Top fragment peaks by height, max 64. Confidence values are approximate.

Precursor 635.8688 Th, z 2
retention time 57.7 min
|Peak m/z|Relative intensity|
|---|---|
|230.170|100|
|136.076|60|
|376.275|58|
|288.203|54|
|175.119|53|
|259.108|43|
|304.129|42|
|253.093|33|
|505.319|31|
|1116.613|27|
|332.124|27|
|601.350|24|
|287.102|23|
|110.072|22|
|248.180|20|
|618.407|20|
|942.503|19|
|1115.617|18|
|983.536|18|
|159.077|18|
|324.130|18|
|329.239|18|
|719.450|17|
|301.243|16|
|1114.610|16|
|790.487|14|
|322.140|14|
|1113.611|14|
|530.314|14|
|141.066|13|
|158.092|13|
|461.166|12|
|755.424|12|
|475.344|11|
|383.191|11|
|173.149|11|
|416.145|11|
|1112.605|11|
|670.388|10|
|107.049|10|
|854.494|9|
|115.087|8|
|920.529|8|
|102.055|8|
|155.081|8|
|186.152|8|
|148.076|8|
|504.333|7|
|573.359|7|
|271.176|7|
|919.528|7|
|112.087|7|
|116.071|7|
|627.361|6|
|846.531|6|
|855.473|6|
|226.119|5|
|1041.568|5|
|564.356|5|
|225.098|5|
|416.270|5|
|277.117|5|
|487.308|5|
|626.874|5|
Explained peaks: y1 +R = 175.12 | y2 +I = 288.20 | y6 = 670.39 | y8 +NA = 855.47 | y9 +S = 942.50 | b1 +[+229.1629]-V = 329.24 | b2 +S = 416.27 | b3 +N = 530.31 | b4 +A = 601.35 | b6 +PG = 755.42 | b7 +V = 854.49 | b8 +E = 983.54 | y1-17 = 158.09 | y2-17 = 271.18 | a1 = 301.24 | a4 = 573.36 | precursor-17^2 = 627.36 | internal APG = 226.12 | internal PGVE = 383.19 | imm. E = 102.06 | imm. R-17 = 112.09 | cleaved tag = 230.17
Best candidate: [+229.1629]-VSNAPGVEIR (99%)
Chemical formula: C52[13C]4H96N15[15N]O17
Calculated monoisotopic mass: 1269.7244 Da
Matched intensity: 37%
Backbone bonds with an ion: 8 of 9
Species: Canis lupus
Measured neutral mass: 1269.723 Da
Residues the ladder does not order: P5-G6

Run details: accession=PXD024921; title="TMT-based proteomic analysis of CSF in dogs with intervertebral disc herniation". The sample originates from Canis lupus familiaris. Recorded for this sample: material: cerebrospinal fluid; multiplexed groups: intervertebral disc herniation and healthy control, with pooled internal standard. Cleaved with trypsin. Analysis was carried out on Q Exactive Plus.